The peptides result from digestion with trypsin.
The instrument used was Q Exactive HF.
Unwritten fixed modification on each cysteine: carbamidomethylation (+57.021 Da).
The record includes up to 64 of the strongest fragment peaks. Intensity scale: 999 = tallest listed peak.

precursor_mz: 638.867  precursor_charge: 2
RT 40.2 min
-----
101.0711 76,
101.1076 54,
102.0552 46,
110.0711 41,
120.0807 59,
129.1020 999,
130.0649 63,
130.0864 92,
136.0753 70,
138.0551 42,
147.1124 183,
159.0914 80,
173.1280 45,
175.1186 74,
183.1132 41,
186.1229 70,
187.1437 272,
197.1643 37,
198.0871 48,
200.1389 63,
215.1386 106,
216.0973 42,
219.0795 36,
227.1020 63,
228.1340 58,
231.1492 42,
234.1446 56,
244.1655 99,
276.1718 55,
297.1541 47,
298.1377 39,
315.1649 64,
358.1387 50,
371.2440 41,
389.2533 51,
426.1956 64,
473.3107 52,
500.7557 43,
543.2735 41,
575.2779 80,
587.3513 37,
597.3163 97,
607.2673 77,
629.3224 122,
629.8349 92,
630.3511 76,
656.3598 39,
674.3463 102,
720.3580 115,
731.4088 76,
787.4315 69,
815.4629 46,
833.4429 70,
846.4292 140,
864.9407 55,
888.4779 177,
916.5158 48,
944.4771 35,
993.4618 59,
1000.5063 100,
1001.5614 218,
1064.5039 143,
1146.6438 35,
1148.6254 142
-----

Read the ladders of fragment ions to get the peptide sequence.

From precursor m/z 638.867 and charge 2+, the neutral mass comes to 1275.719 Da.

From the C-terminus, the y series, with water plus one proton (19.018) as its origin:
y1 147.1124: +128.0946 = K
y? 575.2779: +428.1655 = a gap, not read here
y? 674.3463: +99.0684 = V
y? 787.4315: +113.0852 = L/I
y? 888.4779: +101.0464 = T
y? 1148.6254: +260.1475 = a gap that may be F + L/I (this step gives no order)
Taking the last y ion from MH+ leaves 128.10 = K

b-ion ladder, read starting at the N-terminus, from a single proton (1.007):
b2 276.1718: +275.1645 = a gap that may be F + K (this step gives no order)
b3 389.2533: +113.0815 = L/I

From b 276.1718, y 1148.6254 and the neutral mass: 147.06 = F

These singly charged ions give only part of the sequence: KFLTLV[428.1655 Da]K. I and L are not distinguished.

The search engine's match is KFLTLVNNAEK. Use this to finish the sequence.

428.1655 Da is NNAE, whose residues add up to 428.166.
Total: 1275.719 Da calculated, 1275.719 Da from the precursor.

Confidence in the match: near certain, 99%
Fragment matches: y1-18 = 129.1020, y1 = 147.1124, y8 = 888.4779, y10 = 1148.6254, y6 = 674.3463, y1-17 = 130.0864, y5 = 575.2779, precursor-17^2 = 630.3511, y7 = 787.4315, F immonium = 120.0807, b2 = 276.1718, a1 = 101.1076, b3 = 389.2533, E immonium = 102.0552, b3-18 = 371.2440